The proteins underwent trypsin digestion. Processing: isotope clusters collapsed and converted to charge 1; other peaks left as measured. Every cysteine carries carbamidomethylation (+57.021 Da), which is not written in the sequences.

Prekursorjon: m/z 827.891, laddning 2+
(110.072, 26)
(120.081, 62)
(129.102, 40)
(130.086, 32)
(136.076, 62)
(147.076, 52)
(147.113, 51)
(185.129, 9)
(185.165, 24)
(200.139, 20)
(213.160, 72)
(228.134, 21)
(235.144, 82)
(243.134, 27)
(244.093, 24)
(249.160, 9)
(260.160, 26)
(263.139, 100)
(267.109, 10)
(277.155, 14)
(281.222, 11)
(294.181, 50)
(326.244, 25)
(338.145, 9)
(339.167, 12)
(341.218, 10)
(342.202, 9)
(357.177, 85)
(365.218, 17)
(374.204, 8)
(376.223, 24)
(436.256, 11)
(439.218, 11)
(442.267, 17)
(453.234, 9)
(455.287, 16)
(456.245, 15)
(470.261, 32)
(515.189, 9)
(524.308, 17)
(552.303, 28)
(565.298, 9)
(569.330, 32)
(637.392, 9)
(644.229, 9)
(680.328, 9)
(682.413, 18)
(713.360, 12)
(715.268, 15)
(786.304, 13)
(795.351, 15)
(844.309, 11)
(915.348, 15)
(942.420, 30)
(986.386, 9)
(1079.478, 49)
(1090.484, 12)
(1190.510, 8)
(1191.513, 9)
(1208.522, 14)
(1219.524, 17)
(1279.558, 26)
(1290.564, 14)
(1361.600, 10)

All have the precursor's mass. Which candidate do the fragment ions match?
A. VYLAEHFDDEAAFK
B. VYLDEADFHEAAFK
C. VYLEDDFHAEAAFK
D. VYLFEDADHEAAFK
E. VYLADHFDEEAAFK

Answer: A, VYLAEHFDDEAAFK. Matched fragment ions of the b and y series: 18 for A, 12 for B, 12 for C, 12 for D and 13 for E.

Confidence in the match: high
Fragment assignments:
- y1, 147.113
- y2, 294.181
- y3, 365.218
- y4, 436.256
- y5, 565.298
- y6, 680.328
- y7, 795.351
- y8, 942.420
- y9, 1079.478
- y10, 1208.522
- y11, 1279.558
- b2, 263.139
- b3, 376.223
- b6, 713.360
- b9, 1090.484
- b10, 1219.524
- b11, 1290.564
- b12, 1361.600
- y1-H2O, 129.102
- y1-NH3, 130.086
- y2-NH3, 277.155
- y10-H2O, 1190.510
- a2, 235.144
- int(LA), 185.129
- int(EH), 267.109
- int(AEH), 338.145
- int(HFDD), 515.189
- imm(H), 110.072
- imm(F), 120.081
- imm(Y), 136.076
- y10-H2O isotope, 1191.513